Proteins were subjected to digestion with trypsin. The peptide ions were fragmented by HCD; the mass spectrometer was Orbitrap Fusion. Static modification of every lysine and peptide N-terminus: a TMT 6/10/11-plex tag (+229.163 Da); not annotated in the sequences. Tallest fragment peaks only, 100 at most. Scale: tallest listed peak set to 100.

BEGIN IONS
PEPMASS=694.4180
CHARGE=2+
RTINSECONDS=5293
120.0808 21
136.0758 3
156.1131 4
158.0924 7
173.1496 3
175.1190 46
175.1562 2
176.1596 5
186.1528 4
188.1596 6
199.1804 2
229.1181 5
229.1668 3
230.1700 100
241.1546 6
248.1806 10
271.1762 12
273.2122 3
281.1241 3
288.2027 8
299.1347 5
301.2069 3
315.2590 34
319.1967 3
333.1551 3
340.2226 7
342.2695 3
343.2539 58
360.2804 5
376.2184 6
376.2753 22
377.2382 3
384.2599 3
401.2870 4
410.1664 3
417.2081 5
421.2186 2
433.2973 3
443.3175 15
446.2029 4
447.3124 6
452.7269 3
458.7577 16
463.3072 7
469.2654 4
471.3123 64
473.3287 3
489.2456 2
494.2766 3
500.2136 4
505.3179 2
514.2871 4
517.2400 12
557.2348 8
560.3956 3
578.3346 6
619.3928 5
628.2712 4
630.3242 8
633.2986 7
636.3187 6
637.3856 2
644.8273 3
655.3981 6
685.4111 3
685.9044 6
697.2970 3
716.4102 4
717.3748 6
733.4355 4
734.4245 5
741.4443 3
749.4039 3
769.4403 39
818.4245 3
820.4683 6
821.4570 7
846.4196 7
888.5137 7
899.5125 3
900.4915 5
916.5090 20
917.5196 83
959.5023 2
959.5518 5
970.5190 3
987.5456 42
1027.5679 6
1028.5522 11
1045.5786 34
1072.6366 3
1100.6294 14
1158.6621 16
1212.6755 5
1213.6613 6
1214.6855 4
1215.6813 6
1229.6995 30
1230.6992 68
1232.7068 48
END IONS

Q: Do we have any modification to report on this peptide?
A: Nope.

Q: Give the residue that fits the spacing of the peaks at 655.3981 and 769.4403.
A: The residue matching the gap of 114.0422 is asparagine (N), residue mass 114.0429.

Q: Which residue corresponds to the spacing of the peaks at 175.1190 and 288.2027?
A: The gap is 113.0837, which matches leucine or isoleucine (L/I), residue mass 113.0841.

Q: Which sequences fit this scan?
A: LQPSNFAILR (confidence 0.99)

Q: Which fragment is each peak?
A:
175.1190 → y(1)
288.2027 → y(2)
401.2870 → y(3)
619.3928 → y(5)
733.4355 → y(6)
820.4683 → y(7)
917.5196 → y(8)
1045.5786 → y(9)
343.2539 → b(1)
471.3123 → b(2)
655.3981 → b(4)
769.4403 → b(5)
916.5090 → b(6)
987.5456 → b(7)
1100.6294 → b(8)
158.0924 → y(1)-NH3
271.1762 → y(2)-NH3
384.2599 → y(3)-NH3
716.4102 → y(6)-NH3
899.5125 → y(8)-H2O
900.4915 → y(8)-NH3
1027.5679 → y(9)-H2O
1028.5522 → y(9)-NH3
514.2871 → y(9)-H2O 2+
637.3856 → b(4)-H2O
970.5190 → b(7)-NH3
315.2590 → a(1)
443.3175 → a(2)
741.4443 → a(5)
888.5137 → a(6)
959.5518 → a(7)
1072.6366 → a(8)
685.4111 → parent-H2O 2+
685.9044 → parent-NH3 2+
281.1241 → int(PSN-H2O)
299.1347 → int(PSN)
333.1551 → int(NFA)
446.2029 → int(PSNF)
517.2400 → int(PSNFA)
630.3242 → int(PSNFAI)
120.0808 → imm. F
230.1700 → intact tag

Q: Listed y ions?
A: y1, y2, y3, y5, y6, y7, y8 and y9.

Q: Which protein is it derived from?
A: Gdap1, isoform A (Gdap1, Q9VRJ3), residues 288 to 297.

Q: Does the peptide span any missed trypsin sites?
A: Missed cleavages: none.